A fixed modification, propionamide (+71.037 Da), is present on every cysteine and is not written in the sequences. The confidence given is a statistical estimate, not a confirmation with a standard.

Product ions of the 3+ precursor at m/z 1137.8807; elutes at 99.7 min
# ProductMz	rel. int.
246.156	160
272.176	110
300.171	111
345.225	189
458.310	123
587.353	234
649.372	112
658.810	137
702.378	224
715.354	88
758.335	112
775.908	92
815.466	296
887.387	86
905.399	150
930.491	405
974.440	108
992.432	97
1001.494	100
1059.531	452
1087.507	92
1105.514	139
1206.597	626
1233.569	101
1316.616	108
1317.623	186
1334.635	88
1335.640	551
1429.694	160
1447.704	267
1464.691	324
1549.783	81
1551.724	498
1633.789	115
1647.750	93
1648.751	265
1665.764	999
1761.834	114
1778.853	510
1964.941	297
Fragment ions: 246.156 y2, 345.225 y3, 458.310 y4, 587.353 y5, 702.378 y6, 815.466 y7, 930.491 y8, 1059.531 y9, 1206.597 y10, 1335.640 y11, 1464.691 y12, 1551.724 y13, 1665.764 y14, 1778.853 y15, 1964.941 y16, 758.335 b7, 905.399 b8, 992.432 b9, 1105.514 b10, 1233.569 b12, 1334.635 b13, 1447.704 b14, 1633.789 b15, 1317.623 y11-H2O, 1647.750 y14-H2O, 1648.751 y14-NH3, 1761.834 y15-NH3, 887.387 b8-H2O, 974.440 b9-H2O, 1087.507 b10-H2O, 1316.616 b13-H2O, 658.810 b13-H2O++, 1429.694 b14-H2O, 715.354 b14-H2O++, 272.176 internal LW-CO, 300.171 internal LW
Best candidate: EEGKENAFSLGATLWINSEEFEDLDEIVAR
Reliability: high
PTMs: none
Chemical formula: C150H227N37O54
Error: +1.4 ppm
Backbone bonds with an ion: 21 of 29
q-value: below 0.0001
Protein match: Transcription elongation factor SPT6 (SUPT6H, Q7KZ85)
Position in protein: 1385-1414
Stretches of unproven order: E1-A7, G11-A12, A29-R30

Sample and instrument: The specimen is from Homo sapiens. The study examines how H3.3K27M oncohistones drive CREB5/ID1 expression to sustain stem-like states in diffuse intrinsic pontine glioma (DIPG) cells, and how CREB5 works with the chromatin remodeler BRG1. This dataset is an anti-Flag immunoprecipitation mass spectrometry experiment in DIPG cells, comparing a Flag-tagged bait with an empty vector control. Peptides were produced with trypsin as the protease. Precursors were fragmented using HCD; instrument: Q Exactive HF.